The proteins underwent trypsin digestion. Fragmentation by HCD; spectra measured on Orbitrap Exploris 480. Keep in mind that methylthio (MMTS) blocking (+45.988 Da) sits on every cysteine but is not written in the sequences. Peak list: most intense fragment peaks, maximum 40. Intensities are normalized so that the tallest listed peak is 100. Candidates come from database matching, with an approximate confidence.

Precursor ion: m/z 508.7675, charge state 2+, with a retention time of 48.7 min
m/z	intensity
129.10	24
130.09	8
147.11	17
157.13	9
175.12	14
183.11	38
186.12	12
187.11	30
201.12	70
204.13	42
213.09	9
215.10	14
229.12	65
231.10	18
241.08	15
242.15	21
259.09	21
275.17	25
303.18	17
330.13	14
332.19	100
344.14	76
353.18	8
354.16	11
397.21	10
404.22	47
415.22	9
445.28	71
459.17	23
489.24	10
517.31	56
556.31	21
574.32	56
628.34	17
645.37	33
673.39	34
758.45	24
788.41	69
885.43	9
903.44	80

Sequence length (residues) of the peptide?
Its length is 10 residues.

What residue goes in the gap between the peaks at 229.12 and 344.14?
The match is aspartate (D): gap 115.02, residue mass 115.03.

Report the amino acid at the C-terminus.
Lysine, i.e. K.

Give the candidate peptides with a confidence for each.
LDDVQ[+0.9840]IGAGK
Reliability: 99%

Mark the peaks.
| m/z | ion |
|---|---|
| 129.10 | y1-H2O+ |
| 130.09 | y1-NH3+ |
| 147.11 | y1+ |
| 186.12 | y2-H2O+ |
| 187.11 | y2-NH3+ |
| 201.12 | a2+ |
| 204.13 | y2+ |
| 215.10 | int. DV |
| 229.12 | b2+ |
| 242.15 | int. IGA |
| 275.17 | y3+ |
| 330.13 | int. DDV |
| 332.19 | y4+ |
| 344.14 | b3+ |
| 445.28 | y5+ |
| 459.17 | int. DDVQ[+0.9840] |
| 574.32 | y6+ |
| 673.39 | y7+ |
| 788.41 | y8+ |
| 885.43 | y9-H2O+ |
| 903.44 | y9+ |